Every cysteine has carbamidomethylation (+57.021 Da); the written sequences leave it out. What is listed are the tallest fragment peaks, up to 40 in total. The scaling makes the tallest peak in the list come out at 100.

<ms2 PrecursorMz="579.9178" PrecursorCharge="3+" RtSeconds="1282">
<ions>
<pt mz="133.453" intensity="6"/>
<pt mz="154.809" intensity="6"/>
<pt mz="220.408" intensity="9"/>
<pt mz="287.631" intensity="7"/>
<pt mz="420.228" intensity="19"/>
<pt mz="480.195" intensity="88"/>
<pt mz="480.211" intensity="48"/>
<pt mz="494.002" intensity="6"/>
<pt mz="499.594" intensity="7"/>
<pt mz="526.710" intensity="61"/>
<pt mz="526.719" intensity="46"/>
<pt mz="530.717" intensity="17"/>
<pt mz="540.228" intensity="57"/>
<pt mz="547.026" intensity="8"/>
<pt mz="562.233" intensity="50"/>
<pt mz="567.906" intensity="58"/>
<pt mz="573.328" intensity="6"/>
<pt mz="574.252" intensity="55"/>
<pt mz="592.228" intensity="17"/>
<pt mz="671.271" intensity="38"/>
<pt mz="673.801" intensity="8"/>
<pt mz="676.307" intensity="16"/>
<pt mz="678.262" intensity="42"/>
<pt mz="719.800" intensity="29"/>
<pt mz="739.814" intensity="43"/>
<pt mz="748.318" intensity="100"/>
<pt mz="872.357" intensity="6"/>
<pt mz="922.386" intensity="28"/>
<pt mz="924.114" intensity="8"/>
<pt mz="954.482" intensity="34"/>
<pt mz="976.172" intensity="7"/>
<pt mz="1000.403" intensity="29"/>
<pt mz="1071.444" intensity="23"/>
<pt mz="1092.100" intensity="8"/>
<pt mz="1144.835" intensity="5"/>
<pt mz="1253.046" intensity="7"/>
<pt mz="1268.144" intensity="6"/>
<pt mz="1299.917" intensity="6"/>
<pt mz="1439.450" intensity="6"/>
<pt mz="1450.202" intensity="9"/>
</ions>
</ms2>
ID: ELGPSMAPEDHY[+79.9663]RR
How sure: 0.90
Theoretical neutral mass: 1736.7342 Da
Precursor error: -1.5 ppm
Explained intensity: 32%
Backbone bonds with an ion: 6 of 13
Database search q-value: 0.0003
From protein: Sterile alpha motif domain-containing protein 11 (SAMD11, Q96NU1)
Protein's organism: Homo sapiens
Residues the ladder does not order: E1-L2, S5-M6, P8-H11, Y12-R14
Annotation: 287.63 [y3++] | 526.72 [y7++] | 562.23 [y8++] | 574.25 [y3] | 671.27 [y10++] | 719.80 [y11++] | 748.32 [y12++]

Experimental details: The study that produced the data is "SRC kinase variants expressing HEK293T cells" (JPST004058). Taxonomy: Homo sapiens. Sample conditions: strain: HEK293T; material: cell lysate; extract: TiO2 phosphopeptide enrichment. Cleavage enzyme: trypsin.